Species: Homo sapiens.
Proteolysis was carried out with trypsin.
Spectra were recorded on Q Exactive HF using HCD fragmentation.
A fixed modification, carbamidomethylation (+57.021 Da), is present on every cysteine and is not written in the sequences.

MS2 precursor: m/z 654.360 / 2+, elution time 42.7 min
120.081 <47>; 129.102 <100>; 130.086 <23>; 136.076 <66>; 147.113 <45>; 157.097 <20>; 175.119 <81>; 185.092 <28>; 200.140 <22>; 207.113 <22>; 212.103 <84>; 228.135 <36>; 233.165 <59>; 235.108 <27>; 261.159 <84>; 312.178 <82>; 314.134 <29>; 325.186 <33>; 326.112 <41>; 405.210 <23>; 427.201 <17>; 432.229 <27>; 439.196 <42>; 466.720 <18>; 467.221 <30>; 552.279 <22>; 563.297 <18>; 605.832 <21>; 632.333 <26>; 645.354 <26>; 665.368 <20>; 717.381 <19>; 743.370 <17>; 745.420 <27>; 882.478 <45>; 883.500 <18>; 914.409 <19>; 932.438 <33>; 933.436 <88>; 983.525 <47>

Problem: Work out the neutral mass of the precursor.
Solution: 1306.705 Da, found by subtracting 1.00728 from the m/z and multiplying the difference by 2.

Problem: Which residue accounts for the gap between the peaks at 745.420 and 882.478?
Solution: Gap of 137.058 observed, consistent with residue mass 137.059 for histidine (H).

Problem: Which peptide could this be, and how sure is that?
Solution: PNLTHLNLSGNK (99%)

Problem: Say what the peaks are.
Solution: 129.102 -> y1-H2O, 130.086 -> y1-NH3, 147.113 -> y1, 212.103 -> b2, 261.159 -> y2, 325.186 -> b3, 405.210 -> y4, 563.297 -> b5, 605.832 -> y11++, 632.333 -> y6, 645.354 -> prec-H2O++, 745.420 -> y7, 882.478 -> y8, 983.525 -> y9

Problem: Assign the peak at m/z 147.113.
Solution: The peak at m/z 147.113 is assigned to y1, which represents the last residue (K), charge 1+.

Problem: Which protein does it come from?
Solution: Acidic leucine-rich nuclear phosphoprotein 32 family member A (ANP32A, P39687), residues 88 to 99; it is shared, with other genes numbering 1.